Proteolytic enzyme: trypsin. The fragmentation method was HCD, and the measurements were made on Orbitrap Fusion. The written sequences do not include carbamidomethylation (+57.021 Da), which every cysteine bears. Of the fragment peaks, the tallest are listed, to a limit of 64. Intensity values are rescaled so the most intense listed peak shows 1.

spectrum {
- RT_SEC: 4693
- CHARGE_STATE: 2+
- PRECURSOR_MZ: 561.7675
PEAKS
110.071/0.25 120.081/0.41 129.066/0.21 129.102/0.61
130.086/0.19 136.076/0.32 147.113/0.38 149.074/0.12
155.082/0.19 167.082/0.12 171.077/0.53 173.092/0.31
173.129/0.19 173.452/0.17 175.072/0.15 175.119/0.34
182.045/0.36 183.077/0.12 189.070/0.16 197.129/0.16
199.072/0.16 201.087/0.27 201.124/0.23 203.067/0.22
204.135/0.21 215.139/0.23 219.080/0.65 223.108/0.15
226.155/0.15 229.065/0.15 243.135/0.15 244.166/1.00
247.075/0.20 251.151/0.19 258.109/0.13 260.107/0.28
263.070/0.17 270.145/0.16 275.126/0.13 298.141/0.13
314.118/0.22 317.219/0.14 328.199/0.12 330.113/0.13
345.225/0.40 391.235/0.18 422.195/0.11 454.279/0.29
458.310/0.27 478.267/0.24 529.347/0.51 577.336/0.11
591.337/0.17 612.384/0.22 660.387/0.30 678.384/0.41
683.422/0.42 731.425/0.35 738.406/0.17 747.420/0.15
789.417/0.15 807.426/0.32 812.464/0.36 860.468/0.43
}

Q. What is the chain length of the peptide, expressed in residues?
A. Number of residues: 10.

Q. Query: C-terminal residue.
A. Arginine (R)

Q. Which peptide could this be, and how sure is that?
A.
1. DM(+15.99)EAMAIGLR (99%)

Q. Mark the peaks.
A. 175.119 (y(1)), 199.072 (b(2)-CH4SO), 263.070 (b(2)), 328.199 (y(3)-NH3), 345.225 (y(3)), 458.310 (y(4)), 529.347 (y(5)), 660.387 (y(6)), 731.425 (y(7)), 860.468 (y(8))

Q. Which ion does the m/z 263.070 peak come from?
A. At m/z 263.070 the ion is b(2), which denotes the first 2 residues (DM), charge 1+.

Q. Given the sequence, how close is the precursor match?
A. The error is -0.4 ppm relative to the theoretical m/z of 561.7677.

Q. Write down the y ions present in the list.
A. y1, y3, y4, y5, y6, y7 and y8.

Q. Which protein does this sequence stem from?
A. Tyrosine phenol-lyase (tpl, Q8RHM6), residues 301 to 310.